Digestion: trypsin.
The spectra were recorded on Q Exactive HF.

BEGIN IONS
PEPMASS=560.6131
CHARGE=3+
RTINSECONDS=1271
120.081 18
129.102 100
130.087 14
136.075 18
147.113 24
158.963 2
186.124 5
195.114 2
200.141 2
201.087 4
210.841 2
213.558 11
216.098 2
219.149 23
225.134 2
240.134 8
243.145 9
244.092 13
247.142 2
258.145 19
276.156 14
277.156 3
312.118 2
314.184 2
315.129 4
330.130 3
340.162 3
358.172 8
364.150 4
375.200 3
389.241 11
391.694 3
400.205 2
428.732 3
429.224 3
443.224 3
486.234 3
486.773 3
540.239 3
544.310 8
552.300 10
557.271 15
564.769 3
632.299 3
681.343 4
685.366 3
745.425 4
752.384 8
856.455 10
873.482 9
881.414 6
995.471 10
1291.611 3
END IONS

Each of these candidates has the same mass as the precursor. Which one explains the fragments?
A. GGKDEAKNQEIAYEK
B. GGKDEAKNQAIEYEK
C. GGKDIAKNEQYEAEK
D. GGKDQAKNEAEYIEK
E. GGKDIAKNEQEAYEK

Select D (GGKDQAKNEAEYIEK).

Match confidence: 99%
Fragment assignments:
147.113 → y1
276.156 → y2
389.241 → y3
552.300 → y4
681.343 → y5
752.384 → y6
881.414 → y7
995.471 → y8
243.145 → b3
358.172 → b4
486.234 → b5
557.271 → b6
685.366 → b7
400.205 → b8^2+
564.769 → b11^2+
1291.611 → b12
129.102 → y1-18
130.087 → y1-17
258.145 → y2-18
225.134 → b3-18
340.162 → b4-18
540.239 → b6-17
391.694 → b8-17^2+
186.124 → int. GK
200.141 → int. AK
201.087 → int. EA
216.098 → int. DQ-28
244.092 → int. DQ
277.156 → int. YI
312.118 → int. EAE-18
314.184 → int. AKN
315.129 → int. DQA
330.130 → int. EAE
364.150 → int. AEY
443.224 → int. KDQA
136.075 → imm. Y